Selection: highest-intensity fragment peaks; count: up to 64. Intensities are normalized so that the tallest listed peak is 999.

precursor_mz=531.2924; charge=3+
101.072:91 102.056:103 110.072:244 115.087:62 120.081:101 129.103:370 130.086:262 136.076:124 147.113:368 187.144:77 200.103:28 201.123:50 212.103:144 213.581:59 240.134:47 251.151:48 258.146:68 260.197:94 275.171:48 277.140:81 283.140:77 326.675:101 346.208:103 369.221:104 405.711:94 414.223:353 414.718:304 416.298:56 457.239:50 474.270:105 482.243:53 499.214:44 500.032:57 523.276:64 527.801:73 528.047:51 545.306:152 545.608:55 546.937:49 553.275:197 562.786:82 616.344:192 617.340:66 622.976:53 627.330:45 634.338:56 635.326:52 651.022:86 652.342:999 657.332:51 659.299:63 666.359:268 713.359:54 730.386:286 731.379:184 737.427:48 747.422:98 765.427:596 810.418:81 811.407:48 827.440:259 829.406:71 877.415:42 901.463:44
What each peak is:
- 147.11: y1
- 275.17: y2
- 346.21: y3
- 474.27: y4
- 545.31: y5
- 616.34: y6
- 730.39: y7
- 827.44: y8
- 414.22: y8(2+)
- 652.34: b6
- 326.68: b6(2+)
- 765.43: b7
- 129.10: y1-H2O
- 130.09: y1-NH3
- 258.15: y2-NH3
- 457.24: y4-NH3
- 713.36: y7-NH3
- 810.42: y8-NH3
- 405.71: y8-NH3(2+)
- 634.34: b6-H2O
- 747.42: b7-H2O
- 737.43: a7
- 200.10: int AQ
- 212.10: int PN
- 283.14: int PNA
- 553.28: int PRSPD
- 666.36: int PRSPDL
- 101.07: Imm-Q
Sequences that fit:
1. VPRSPDLPNAAQAQK: 0.99
Formula: C68H114N22O22 | Calculated monoisotopic mass: 1590.8478 Da | Explained intensity: 66% | Cleavages seen: 9 of 14 | Protein's organism: Mus musculus | Measured neutral mass: 1590.855 Da

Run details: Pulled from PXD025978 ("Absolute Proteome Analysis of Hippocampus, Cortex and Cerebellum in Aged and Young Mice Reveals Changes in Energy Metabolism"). Source species: Mus musculus. Experimental condition: strain: C57BL/10J; extract: SDS lysate, MED FASP LysC and trypsin digest. The digestion used trypsin. Recorded with HCD fragmentation (instrument: Q Exactive HF).